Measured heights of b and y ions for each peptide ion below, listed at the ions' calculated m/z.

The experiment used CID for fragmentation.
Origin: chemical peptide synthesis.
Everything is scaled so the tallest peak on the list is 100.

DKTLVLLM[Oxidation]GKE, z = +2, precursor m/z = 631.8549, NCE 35
```
557.33[100] b5
593.30[68] y5
574.34[64] y10++
706.38[64] y6
1019.58[57] y9
805.45[46] y7
558.33[37] b10++
783.50[34] b7
918.53[34] y8
670.41[31] b6
458.26[22] b4
333.18[20] y3
480.21[20] y4
244.13[18] b2
930.53[13] b8
345.18[11] b3
465.77[7] b8++
1115.65[7] b10
494.28[5] b9++
510.29[5] y9++
987.55[5] b9
297.15[4] y5++
459.77[4] y8++
279.17[2] b5++
403.23[2] y7++
276.16[1] y2
353.69[1] y6++
392.25[1] b7++
```

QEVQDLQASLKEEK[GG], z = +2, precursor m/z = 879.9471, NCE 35
```
847.45[100] y6
918.49[94] y7
647.34[76] y4
1159.63[58] y9
1046.55[46] y8
760.42[33] y5
751.40[27] y12++
1498.74[24] b13
1274.66[23] y10
261.16[20] y1
519.24[20] y3
815.92[19] y13++
713.35[18] b6
357.18[17] b3
841.41[14] b7
701.86[12] y11++
1402.72[11] y11
390.20[9] y2
912.44[9] b8
485.24[8] b4
1112.56[8] b10
1501.79[8] y12
600.26[7] b5
1240.65[7] b11
1369.70[7] b12
749.87[3] b13++
999.47[3] b9
620.83[2] b11++
637.83[2] y10++
685.35[2] b12++
459.75[1] y7++
580.32[1] y9++
```

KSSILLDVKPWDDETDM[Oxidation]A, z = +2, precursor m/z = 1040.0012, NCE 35
```
1095.39[100] y9
984.61[87] b9
921.96[80] b16++
757.45[77] b7
856.51[68] b8
1322.56[68] y11
995.48[39] b17++
1223.49[33] y10
1382.77[26] b12
1437.58[25] y12
642.42[23] b6
1497.79[13] b13
975.95[9] y17++
1550.67[9] y13
1626.84[9] b14
697.23[7] y6
1267.74[7] b11
529.33[6] b5
864.45[6] b15++
932.44[6] y16++
998.34[6] y8
1663.75[6] y14
812.26[4] y7
813.92[4] b14++
352.12[3] y3
416.25[3] b4
453.16[3] y4
582.21[3] y5
691.89[3] b12++
888.92[3] y15++
1081.66[3] b10
1727.89[3] b15
1842.91[3] b16
612.25[1] y10++
634.37[1] b11++
775.84[1] y13++
```

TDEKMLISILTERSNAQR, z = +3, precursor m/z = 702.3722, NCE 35
```
816.45[100] y14++
750.93[63] y13++
880.50[22] y15++
637.84[18] y11++
945.02[16] y16++
694.39[12] y12++
605.26[6] b5
594.33[5] y10++
687.86[4] b12++
366.20[3] y6++
537.79[3] y9++
831.43[3] b7
346.12[2] b3
474.22[2] b4
481.24[2] y8++
516.28[2] b9++
575.29[2] y5
718.34[2] b6
217.08[1] b2
731.39[1] y6
```